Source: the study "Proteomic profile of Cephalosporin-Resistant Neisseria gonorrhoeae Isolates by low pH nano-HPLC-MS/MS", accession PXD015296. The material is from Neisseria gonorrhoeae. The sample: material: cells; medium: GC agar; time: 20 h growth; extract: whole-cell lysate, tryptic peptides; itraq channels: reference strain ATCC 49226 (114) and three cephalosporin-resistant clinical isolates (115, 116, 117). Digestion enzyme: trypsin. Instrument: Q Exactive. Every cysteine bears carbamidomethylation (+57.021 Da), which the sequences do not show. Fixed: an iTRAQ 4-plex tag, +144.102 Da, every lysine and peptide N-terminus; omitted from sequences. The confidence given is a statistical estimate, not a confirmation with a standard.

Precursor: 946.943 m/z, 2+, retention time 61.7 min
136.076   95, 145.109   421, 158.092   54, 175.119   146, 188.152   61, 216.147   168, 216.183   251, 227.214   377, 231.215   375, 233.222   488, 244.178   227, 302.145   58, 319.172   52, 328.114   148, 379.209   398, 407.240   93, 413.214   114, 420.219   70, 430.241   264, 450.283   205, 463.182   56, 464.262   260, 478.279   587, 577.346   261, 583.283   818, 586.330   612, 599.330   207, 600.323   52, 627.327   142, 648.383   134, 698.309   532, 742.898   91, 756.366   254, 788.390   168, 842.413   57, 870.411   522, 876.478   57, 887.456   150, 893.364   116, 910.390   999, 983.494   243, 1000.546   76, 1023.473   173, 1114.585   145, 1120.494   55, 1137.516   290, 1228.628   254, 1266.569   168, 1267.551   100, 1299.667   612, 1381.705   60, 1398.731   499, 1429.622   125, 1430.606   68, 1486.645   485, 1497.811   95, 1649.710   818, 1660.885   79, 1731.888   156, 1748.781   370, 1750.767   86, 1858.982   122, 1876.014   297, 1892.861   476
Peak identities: 175.119 = y(1) +R, 319.172 = y(3) +SG, 420.219 = y(4) +T, 583.283 = y(5) +Y, 698.309 = y(6) +D, 910.390 = y(8) +PD, 1023.473 = y(9) +I, 1137.516 = y(10) +N, 1266.569 = y(11) +E, 1429.622 = y(12) +Y, 1486.645 = y(13) +G, 1649.710 = y(14) +Y, 244.178 = b(1) +V, 407.240 = b(2) +Y, 464.262 = b(3) +G, 627.327 = b(4) +Y, 756.366 = b(5) +E, 870.411 = b(6) +N, 983.494 = b(7) +I, 158.092 = y(1)-NH3, 302.145 = y(3)-NH3, 893.364 = y(8)-NH3, 1120.494 = y(10)-NH3, 216.183 = a(1), 599.330 = a(4), 842.413 = a(6), 328.114 = int. PDD, 136.076 = imm Y, 145.109 = intact tag
Putative IDs:
- VYGYENIPDDYTSGR [0.99]
Theoretical neutral mass: 1891.8710 Da
Explained intensity: 49%
Organism: Neisseria gonorrhoeae
Precursor neutral mass: 1891.871 Da
Stretches of unproven order: P8-D9, S13-G14